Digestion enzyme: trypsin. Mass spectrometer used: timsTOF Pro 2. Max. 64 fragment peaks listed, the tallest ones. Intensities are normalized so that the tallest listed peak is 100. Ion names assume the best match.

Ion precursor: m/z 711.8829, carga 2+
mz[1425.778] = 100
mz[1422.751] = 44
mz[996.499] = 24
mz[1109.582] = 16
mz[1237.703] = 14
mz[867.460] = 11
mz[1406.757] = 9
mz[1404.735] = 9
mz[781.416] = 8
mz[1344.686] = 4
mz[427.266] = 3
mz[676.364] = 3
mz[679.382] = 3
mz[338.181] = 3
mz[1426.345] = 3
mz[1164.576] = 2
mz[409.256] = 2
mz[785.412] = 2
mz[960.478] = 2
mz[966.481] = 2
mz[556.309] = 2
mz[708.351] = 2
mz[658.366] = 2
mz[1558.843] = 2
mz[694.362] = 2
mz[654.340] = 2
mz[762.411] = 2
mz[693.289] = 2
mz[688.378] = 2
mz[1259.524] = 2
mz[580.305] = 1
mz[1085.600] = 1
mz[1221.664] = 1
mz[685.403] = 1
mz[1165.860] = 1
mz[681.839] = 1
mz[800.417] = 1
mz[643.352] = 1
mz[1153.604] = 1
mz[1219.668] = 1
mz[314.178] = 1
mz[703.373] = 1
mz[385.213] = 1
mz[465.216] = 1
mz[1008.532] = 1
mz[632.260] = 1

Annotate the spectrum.
338.181 y(2) +YR, 580.305 y(4) +EI, 679.382 y(5) +V, 867.460 y(7) +ST, 996.499 y(8) +E, 1109.582 y(9) +L, 1237.703 y(10) +K, 676.364 y(11)²⁺ +N, 314.178 b(3) +ANK, 427.266 b(4) +L, 556.309 b(5) +E, 643.352 b(6) +S, 1085.600 b(10), 762.411 y(6)-H2O, 1219.668 y(10)-H2O, 409.256 b(4)-H2O, 703.373 p-NH3²⁺, 1422.751 p

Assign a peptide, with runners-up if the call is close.
ANKLESTVEIYR
Est. probability: 0.99

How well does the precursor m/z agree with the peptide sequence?
Theoretical m/z 711.8830; mass error -0.1 ppm.

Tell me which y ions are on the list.
y2, y4, y5, y7, y8, y9, y10 and y11.